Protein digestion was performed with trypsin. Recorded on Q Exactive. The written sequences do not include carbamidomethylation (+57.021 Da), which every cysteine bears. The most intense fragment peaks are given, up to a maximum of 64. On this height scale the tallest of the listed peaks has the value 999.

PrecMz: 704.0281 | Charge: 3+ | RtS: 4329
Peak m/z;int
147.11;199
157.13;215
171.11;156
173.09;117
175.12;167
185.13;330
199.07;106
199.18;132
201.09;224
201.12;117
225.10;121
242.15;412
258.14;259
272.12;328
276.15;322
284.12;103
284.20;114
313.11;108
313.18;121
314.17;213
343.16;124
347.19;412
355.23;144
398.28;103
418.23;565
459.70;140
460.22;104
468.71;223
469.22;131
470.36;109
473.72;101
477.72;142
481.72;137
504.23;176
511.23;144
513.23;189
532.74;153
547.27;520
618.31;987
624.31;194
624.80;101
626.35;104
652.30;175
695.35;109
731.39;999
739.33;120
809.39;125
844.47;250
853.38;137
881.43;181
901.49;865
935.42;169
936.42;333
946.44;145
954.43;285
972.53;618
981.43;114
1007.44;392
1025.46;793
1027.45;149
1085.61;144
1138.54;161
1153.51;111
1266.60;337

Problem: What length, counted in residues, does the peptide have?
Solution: Length: 22 residues.

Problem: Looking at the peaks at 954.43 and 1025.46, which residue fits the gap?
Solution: The observed gap, 71.03, agrees with the residue mass of alanine (A), 71.04.

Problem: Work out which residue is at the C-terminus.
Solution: K, lysine.

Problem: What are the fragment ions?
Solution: 147.11 = y1, 157.13 = internal AI-CO, 171.11 = internal GI, 173.09 = internal TA, 185.13 = internal AI, 201.09 = internal EA, 225.10 = internal HS, 242.15 = internal IAG, 258.14 = y2-H2O, 272.12 = internal AEA, 276.15 = y2, 284.20 = internal GIL, 313.11 = b4-H2O, 313.18 = internal AIAG, 314.17 = internal EAI, 343.16 = internal AEAA, 347.19 = y3, 355.23 = internal IAGI, 418.23 = y4, 468.71 = b10-H2O²⁺, 477.72 = b10²⁺, 504.23 = b11-H2O²⁺, 513.23 = b11²⁺, 547.27 = y5, 618.31 = y6, 624.31 = a7, 624.80 = b14-H2O²⁺, 652.30 = b7, 731.39 = y7, 739.33 = b8, 844.47 = y8, 853.38 = b9, 901.49 = y9, 936.42 = b10-H2O, 954.43 = b10, 972.53 = y10, 1007.44 = b11-H2O, 1025.46 = b11, 1085.61 = y11, 1138.54 = b12, 1266.60 = b14

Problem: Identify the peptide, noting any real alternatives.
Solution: GGSEAIHSNTAIAGILAEAAEK [firm, 99%]

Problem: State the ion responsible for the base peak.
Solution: Ion: y7. m/z: 731.39. Corresponds to the last 7 residues (LAEAAEK), charge 1+.